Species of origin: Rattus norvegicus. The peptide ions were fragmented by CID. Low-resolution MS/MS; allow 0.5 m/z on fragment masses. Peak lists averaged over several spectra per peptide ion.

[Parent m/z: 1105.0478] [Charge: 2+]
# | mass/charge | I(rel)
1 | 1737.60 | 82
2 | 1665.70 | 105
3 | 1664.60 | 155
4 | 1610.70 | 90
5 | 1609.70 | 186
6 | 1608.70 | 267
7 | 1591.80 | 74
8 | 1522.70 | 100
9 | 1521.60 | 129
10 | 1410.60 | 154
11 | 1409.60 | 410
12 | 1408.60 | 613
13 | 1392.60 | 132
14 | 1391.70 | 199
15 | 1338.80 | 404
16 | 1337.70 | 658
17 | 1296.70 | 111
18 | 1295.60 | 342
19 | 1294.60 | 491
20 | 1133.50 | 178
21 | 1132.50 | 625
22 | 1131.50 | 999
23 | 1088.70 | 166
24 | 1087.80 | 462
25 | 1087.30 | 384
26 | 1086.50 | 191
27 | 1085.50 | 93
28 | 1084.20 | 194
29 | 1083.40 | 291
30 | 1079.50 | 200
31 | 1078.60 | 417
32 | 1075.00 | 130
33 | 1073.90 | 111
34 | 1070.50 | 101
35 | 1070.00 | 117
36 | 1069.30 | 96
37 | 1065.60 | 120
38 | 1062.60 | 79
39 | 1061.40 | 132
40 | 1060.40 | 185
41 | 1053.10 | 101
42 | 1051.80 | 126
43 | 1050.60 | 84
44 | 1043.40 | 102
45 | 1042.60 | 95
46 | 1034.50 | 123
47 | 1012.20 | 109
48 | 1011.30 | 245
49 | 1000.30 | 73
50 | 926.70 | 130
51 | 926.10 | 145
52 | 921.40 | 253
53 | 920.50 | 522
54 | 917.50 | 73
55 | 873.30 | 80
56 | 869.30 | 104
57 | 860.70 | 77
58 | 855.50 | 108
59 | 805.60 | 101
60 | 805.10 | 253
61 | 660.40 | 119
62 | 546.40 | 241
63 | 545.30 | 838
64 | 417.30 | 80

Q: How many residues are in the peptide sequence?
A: Length: 19 residues.

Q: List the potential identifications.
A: TSGILESINYPNPYDKNQR
Probability correct: 0.99

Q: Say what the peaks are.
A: 417.30 y3, 545.30 y4, 546.40 y4 13C, 660.40 y5, 805.10 y13++, 869.30 y14++, 920.50 y7, 921.40 y7 13C, 926.10 y15++, 1034.50 y8, 1078.60 b10, 1079.50 b10 13C, 1131.50 y9, 1132.50 y9 13C, 1294.60 y10, 1295.60 y10 13C, 1391.70 y11-NH3, 1392.60 y11-NH3 13C, 1408.60 y11, 1409.60 y11 13C, 1521.60 y12, 1522.70 y12 13C, 1591.80 y13-NH3, 1608.70 y13, 1609.70 y13 13C

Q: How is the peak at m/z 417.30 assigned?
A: m/z 417.30, ion y3, the last 3 residues (NQR), charge 1+.